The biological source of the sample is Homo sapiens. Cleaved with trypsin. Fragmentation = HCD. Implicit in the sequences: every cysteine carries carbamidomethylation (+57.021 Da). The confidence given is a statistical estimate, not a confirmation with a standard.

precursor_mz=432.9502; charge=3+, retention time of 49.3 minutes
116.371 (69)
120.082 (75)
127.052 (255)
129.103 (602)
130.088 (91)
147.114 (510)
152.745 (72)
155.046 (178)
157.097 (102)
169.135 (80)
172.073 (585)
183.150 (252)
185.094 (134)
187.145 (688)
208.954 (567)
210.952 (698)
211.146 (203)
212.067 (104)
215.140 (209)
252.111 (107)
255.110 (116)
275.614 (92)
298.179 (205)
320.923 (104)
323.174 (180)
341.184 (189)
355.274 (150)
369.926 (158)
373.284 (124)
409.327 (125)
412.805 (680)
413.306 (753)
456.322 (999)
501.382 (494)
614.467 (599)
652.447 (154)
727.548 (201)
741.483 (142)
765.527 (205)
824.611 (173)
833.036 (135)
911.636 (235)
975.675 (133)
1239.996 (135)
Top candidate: GNTISPIIKLLK
Chance of being right: 99%
Calculated monoisotopic mass: 1295.8177 Da; Precursor mass error: +8.5 ppm; Intensity explained: 61%; Source protein: Amidophosphoribosyltransferase (PPAT, Q06203); Location: 395-406; Taxon: Homo sapiens; Precursor neutral mass: 1295.829 Da; Order taken from the database: G1-N2, T3-I4
Peak identities:
456.322 y8 2+
187.145 y3 2+
412.805 y7 2+
129.103 y1-H2O
614.467 y5
172.073 b2
147.114 y1
501.382 y4
183.150 int PI-CO
911.636 y8
215.140 int TI
298.179 int ISP
211.146 int PI
727.548 y6
155.046 b2-NH3
355.274 y3-H2O
185.094 int SP
373.284 y3
255.110 b3-H2O
157.097 int SP-CO
130.088 y1-NH3